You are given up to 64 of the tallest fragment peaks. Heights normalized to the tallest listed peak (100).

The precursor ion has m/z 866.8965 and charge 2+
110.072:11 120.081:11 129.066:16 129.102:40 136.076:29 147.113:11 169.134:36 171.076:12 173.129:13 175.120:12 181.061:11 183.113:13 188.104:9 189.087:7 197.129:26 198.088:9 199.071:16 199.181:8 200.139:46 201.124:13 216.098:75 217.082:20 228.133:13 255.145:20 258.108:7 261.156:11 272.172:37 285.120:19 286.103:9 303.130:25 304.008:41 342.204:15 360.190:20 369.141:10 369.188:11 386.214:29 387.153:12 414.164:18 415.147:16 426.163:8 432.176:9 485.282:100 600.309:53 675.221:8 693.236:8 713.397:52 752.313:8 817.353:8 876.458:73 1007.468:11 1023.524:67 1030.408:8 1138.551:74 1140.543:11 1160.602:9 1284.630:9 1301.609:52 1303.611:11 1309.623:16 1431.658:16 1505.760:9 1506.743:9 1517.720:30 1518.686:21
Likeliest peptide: TNSEYDFYLDVNPR, 99%
Calculated mass: 1731.7740 Da
Mass error: +2.5 ppm
Intensity explained: 61%
Backbone bonds with an ion: 12 of 13
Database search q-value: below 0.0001
From protein: DHHA1 domain protein (HCBAA847_1699, A0AAI8MP92)
Observed mass: 1731.778 Da
Stretches of unproven order: T1-N2
Identified fragments: y4 at 485.282; b2 at 216.098; y9 at 1138.551; y7 at 876.458; y8 at 1023.524; y5 at 600.309; y10 at 1301.609; y6 at 713.397; y2 at 272.172; Imm-Y at 136.076; y3 at 386.214; b3 at 303.130; y2-NH3 at 255.145; internal SE at 217.082; b3-H2O at 285.120; b4-H2O at 414.164; b2-NH3 at 199.071; b4-NH3 at 415.147; y1 at 175.120; y3-NH3 at 369.188; Imm-F at 120.081; b3-NH3 at 286.103; b4 at 432.176; a2 at 188.104; b2-H2O at 198.088; internal YDF at 426.163; b6-NH3 at 693.236; internal SE-CO at 189.087

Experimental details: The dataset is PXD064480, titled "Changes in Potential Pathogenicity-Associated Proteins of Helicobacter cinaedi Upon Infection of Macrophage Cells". Taxon: Helicobacter cinaedi CCUG 18818 = ATCC BAA-847. Conditions of this sample: strain: ATCC BAA-847. Protease: trypsin. Instrument = Q Exactive HF.